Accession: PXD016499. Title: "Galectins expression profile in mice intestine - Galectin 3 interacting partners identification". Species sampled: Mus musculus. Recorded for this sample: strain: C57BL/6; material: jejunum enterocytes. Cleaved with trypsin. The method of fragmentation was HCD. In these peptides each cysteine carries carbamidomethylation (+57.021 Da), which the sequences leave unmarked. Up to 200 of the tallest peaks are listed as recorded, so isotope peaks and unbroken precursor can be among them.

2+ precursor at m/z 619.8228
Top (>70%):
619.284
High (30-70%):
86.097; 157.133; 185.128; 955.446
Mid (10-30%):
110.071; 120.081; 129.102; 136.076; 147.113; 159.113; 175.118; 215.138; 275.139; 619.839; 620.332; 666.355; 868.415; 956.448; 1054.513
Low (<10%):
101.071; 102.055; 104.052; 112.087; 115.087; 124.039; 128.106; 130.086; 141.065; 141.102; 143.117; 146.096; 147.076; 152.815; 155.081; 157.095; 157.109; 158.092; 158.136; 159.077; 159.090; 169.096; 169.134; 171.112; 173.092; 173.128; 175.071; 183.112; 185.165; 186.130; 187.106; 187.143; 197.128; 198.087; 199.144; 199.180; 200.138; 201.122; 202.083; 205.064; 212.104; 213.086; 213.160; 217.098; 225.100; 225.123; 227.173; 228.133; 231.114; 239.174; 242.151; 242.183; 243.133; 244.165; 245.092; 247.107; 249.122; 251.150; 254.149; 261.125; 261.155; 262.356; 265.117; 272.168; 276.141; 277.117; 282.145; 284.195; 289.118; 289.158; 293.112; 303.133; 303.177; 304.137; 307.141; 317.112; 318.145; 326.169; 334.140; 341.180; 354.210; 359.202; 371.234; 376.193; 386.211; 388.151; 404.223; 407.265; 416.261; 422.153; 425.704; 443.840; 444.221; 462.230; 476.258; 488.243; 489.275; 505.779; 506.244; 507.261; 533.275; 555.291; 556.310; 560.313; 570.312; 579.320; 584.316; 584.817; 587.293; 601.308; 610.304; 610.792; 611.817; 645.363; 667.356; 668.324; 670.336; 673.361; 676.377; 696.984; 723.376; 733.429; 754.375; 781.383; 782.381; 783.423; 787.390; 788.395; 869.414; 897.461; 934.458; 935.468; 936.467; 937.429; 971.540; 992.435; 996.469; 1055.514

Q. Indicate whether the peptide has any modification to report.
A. No.

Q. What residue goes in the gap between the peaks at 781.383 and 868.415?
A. The gap amounts to 87.032; the matching residue is serine (S) at residue mass 87.032.

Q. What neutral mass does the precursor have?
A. From (m/z − 1.00728) × 2 we get 1237.631 Da.

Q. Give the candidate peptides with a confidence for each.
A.
#1 ALVSSDSYLQR | 99%

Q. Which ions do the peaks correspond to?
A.
immonium L/I	86.097
immonium Q	101.071
immonium R-NH3	112.087
immonium Y	136.076
SS-CO internal	147.076
y1-H2O	157.109
a2	157.133
y1-NH3	158.092
a2 isotope	158.136
VS-CO internal	159.113
VS-H2O internal	169.096
SS internal	175.071
y1	175.118
b2	185.128
LV-CO internal	185.165
b2 isotope	186.130
VS internal	187.106
LV internal	213.160
LQ internal	242.151
b3	284.195
y2	303.177
y3	416.261
y7-H2O++	425.704
y4	579.320
y5	666.355
y5 isotope	667.356
y6	781.383
y6 isotope	782.381
y7	868.415
y7 isotope	869.414
y8-H2O	937.429
y8	955.446
y8 isotope	956.448
y9	1054.513
y9 isotope	1055.514